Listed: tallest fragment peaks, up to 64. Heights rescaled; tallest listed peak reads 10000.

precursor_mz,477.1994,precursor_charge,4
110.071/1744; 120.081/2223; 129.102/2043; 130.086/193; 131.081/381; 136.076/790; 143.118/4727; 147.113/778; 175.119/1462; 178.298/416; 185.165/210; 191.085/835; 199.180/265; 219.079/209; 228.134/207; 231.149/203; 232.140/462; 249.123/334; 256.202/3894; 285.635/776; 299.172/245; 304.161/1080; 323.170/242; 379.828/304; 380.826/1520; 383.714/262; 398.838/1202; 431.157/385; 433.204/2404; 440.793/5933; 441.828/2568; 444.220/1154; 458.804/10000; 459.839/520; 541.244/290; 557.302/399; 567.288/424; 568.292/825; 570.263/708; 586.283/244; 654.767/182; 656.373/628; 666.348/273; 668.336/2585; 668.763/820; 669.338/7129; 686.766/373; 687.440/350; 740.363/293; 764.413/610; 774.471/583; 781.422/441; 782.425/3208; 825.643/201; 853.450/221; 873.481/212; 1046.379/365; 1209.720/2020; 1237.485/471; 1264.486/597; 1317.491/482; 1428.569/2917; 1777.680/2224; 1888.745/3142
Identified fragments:
y1 +R 175.119
y2 +E 304.161
y3 +E 433.204
y4 +H 570.263
y4^2 285.635
y11^2 686.766
y14 +FEE 1777.680
b11^2 668.763
b8-NH3 1046.379
Imm-H 110.071
Imm-F 120.081
Leading candidate: KFEEFQTDMAAHEER with a calcium ion in place of two protons (+37.947 Da) (unlocalised), low
Neutral mass: 1904.768 Da

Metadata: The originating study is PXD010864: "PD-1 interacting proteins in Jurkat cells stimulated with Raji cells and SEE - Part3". Sample source (organism): Homo sapiens. Sample conditions: strain: Jurkat T cells with Raji B cells; material: cell lysate; extract: Strep-Tactin affinity purification of PD-1 complexes. Digestion enzyme: trypsin. The measurements were made on Orbitrap Fusion Lumos. Where isotope peaks gave a fragment's charge, it was converted to its singly charged m/z.